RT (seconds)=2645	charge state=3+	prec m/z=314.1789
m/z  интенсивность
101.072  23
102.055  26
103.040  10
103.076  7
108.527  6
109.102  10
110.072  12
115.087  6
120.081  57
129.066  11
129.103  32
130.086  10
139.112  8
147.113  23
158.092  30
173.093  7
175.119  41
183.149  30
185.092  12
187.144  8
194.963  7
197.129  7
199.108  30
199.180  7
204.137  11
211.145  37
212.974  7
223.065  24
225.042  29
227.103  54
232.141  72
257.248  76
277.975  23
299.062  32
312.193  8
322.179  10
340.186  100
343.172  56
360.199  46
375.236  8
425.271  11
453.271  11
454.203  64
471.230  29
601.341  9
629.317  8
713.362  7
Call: IPELQQGR [99%]
Chemical formula: C40H69N13O13; Calculated mass: 939.5138 Da; Error: +1.2 ppm; Matched intensity: 54%; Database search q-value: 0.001; Measured neutral mass: 939.515 Da; Order taken from the database: I1-P2
Ions assigned: 101.072 is imm Q, 102.055 is imm E, 158.092 is y(1)-NH3+, 175.119 is y(1)+, 183.149 is a(2)+, 199.108 is internal PE-CO, 211.145 is b(2)+, 227.103 is internal PE, 232.141 is y(2)+, 312.193 is a(3)+, 322.179 is b(3)-H2O+, 340.186 is b(3)+, 343.172 is y(3)-NH3+, 360.199 is y(3)+, 453.271 is b(4)+, 471.230 is y(4)-NH3+, 601.341 is y(5)+, 713.362 is y(6)-NH3+

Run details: Peptides were generated by digestion with trypsin. Acquisition details: instrument Q Exactive HF, fragmentation HCD.